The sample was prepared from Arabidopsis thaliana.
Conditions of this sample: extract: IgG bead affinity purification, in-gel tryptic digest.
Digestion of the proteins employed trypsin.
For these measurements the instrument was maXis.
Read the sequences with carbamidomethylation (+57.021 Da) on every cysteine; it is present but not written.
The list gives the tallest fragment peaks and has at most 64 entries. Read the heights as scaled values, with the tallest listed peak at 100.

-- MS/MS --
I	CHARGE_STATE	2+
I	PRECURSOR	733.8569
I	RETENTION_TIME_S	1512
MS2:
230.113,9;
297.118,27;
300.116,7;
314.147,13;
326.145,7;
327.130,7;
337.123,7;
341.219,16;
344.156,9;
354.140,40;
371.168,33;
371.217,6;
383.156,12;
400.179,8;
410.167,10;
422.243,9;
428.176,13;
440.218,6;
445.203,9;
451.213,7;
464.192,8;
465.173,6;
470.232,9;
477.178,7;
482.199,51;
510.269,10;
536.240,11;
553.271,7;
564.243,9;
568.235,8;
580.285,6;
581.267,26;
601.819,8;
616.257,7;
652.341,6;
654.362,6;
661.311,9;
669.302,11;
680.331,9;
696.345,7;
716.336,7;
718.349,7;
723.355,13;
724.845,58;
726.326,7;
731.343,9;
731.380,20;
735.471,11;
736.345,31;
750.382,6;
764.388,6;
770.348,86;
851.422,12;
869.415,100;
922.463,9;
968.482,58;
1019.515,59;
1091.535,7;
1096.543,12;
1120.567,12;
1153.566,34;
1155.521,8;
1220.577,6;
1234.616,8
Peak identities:
ion	m/z
b3-NH3	297.118
b3	314.147
b4-NH3	354.140
b4	371.168
y4	422.243
b5-NH3	482.199
b6-H2O	580.285
b6-NH3	581.267
y13-NH3^2	661.311
y6	669.302
b7-NH3	680.331
precursor-H2O^2	724.845
y7	770.348
y8-H2O	851.422
y8	869.415
y9	968.482
y10	1096.543
y11	1153.566
b12-H2O	1155.521
Suggested sequence: QGQGQVVTCSGAFK
ID confidence: very high
Other candidates: none close
Modified residues: only the fixed ones
Monoisotopic mass: 1465.6984 Da
Share of listed intensity explained: 57%
Cleavages seen: 7 of 13
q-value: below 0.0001
Neutral mass: 1465.699 Da
Order taken from the database: Q1-Q3, C9-S10, G11-K14
Likely co-fragmented peptide: QTNTPATSTINMGK (2+), giving b2 230.113, b3 344.156, b4 445.203, y7 750.382, y9 922.463, y10 1019.515, y11 1120.567, y12 1234.616